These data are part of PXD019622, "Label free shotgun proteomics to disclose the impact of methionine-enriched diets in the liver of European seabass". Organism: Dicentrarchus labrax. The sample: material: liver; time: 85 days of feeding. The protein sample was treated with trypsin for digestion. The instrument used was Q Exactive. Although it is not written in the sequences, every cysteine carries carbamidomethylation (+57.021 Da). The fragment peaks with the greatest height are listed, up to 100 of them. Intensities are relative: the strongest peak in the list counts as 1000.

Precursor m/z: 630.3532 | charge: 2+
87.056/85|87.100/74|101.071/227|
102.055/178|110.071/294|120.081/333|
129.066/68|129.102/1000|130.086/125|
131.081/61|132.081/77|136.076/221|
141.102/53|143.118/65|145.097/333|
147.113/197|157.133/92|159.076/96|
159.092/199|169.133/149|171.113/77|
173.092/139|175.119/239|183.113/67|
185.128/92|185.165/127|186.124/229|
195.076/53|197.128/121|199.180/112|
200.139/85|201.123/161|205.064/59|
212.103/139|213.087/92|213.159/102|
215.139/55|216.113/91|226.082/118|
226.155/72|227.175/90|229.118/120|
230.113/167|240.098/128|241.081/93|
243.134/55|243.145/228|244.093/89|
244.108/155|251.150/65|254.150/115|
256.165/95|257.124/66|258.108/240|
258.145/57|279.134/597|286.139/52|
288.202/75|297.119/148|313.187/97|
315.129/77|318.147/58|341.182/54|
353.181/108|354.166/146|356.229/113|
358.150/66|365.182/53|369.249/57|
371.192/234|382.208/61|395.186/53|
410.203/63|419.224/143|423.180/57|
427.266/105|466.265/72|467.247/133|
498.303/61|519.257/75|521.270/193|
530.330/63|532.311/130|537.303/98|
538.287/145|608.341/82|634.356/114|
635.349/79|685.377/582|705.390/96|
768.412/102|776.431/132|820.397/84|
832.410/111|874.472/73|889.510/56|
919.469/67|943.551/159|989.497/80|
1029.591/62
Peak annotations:
a1: 101.071
E immonium: 102.055
Y immonium: 136.076
a2: 230.113
b2-H2O: 240.098
b2-NH3: 241.081
GGK internal: 243.145
LAA internal: 256.165
b2: 258.108
y2: 279.134
AAIG internal: 313.187
b3-H2O: 353.181
b3-NH3: 354.166
IGGK internal: 356.229
LLAA internal: 369.249
b3: 371.192
b4-H2O: 466.265
b4-NH3: 467.247
y5: 521.270
b5-H2O: 537.303
b5-NH3: 538.287
b6-H2O: 608.341
y6: 634.356
y7: 705.390
y8: 776.431
y9: 889.510
Proposed peptide: QELLAAIGGKPY
Assignment confidence: 99%
Mods: none; Elemental formula: C58H94N14O17; Backbone bonds with an ion: 7 of 11; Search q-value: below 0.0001; Neutral mass: 1258.692 Da